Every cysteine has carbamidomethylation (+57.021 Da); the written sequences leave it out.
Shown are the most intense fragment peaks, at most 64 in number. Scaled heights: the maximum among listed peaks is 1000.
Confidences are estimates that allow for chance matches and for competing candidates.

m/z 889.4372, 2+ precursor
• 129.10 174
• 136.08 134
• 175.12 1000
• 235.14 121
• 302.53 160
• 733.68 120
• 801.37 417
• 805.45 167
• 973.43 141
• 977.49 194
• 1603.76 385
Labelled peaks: 175.12 = y1, 805.45 = y7, 977.49 = y9, 801.37 = b7, 973.43 = b9, 1603.76 = b15
Best candidate: IEEGRTDGDLAFAIDR, 55%; IEDGRTEGDLAFAIDR, 5%; other, 40%
More than one sequence is compatible with the scan.

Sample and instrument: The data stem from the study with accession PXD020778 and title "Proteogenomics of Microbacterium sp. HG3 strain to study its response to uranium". Sample from Microbacterium sp. Recorded for this sample: strain: HG3. The proteins underwent trypsin digestion. Acquisition instrument: Q Exactive HF.